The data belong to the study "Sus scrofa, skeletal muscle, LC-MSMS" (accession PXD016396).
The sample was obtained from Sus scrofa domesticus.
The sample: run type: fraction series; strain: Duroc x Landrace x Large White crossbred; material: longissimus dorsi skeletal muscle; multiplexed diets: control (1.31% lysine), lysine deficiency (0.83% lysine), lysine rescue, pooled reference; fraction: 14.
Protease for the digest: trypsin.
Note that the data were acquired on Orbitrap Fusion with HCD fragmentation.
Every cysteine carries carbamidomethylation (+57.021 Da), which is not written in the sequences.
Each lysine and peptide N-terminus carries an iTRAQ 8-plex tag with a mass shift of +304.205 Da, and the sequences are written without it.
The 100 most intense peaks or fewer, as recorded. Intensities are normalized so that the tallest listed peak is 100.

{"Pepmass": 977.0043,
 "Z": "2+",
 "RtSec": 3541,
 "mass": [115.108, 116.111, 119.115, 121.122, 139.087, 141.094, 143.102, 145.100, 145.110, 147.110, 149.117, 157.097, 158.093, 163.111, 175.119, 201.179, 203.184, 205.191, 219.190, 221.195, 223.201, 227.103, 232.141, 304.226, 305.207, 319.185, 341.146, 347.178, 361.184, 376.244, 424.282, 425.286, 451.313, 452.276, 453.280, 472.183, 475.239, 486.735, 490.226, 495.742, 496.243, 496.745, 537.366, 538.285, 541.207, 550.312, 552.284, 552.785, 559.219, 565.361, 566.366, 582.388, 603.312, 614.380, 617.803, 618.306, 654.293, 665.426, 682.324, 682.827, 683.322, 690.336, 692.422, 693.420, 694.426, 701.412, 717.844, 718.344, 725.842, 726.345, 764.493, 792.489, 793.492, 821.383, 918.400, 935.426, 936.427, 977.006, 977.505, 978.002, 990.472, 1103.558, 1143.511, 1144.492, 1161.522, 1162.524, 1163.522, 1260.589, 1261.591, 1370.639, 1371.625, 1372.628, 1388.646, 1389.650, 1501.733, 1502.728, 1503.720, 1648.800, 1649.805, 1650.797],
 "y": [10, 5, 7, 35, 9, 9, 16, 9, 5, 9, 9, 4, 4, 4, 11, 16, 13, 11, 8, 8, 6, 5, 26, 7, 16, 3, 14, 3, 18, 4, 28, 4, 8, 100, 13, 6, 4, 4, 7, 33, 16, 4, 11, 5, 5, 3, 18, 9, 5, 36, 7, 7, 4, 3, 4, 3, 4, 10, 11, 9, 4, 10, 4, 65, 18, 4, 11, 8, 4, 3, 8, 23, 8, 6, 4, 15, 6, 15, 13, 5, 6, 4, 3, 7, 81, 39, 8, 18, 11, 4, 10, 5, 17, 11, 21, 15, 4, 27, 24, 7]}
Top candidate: FIQVPENMSIEEGR (99%)
Chemical formula: C78[13C]7H137N22[15N]O27S
Calculated monoisotopic mass: 1951.9980 Da
Mass error: -2.0 ppm
Explained intensity: 66%
Bonds covered: 12 of 13
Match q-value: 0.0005
Neutral mass: 1951.994 Da
Order not shown by the fragments: P5-E6
Peak labels: 115.11 reporter, 116.11 reporter, 119.12 reporter, 121.12 reporter, 158.09 y1-17, 175.12 y1, 227.10 int. PE, 232.14 y2, 341.15 int. PEN, 361.18 y3, 424.28 a1, 425.29 a1 isotope, 452.28 b1, 453.28 b1 isotope, 472.18 int. PENM, 490.23 y4, 537.37 a2, 559.22 int. PENMS, 565.36 b2, 566.37 b2 isotope, 603.31 y5, 665.43 a3, 690.34 y6, 693.42 b3, 694.43 b3 isotope, 764.49 a4, 792.49 b4, 793.49 b4 isotope, 821.38 y7, 918.40 y8-17, 935.43 y8, 936.43 y8 isotope, 977.01 prec(2+), 977.51 prec(2+) isotope, 978.00 prec(2+) 2nd isotope, 1143.51 y10-18, 1144.49 y10-17, 1161.52 y10, 1162.52 y10 isotope, 1163.52 y10 2nd isotope, 1260.59 y11, 1261.59 y11 isotope, 1370.64 y12-18, 1371.63 y12-17, 1372.63 y12-17 isotope, 1388.65 y12, 1389.65 y12 isotope, 1501.73 y13, 1502.73 y13 isotope, 1503.72 y13 2nd isotope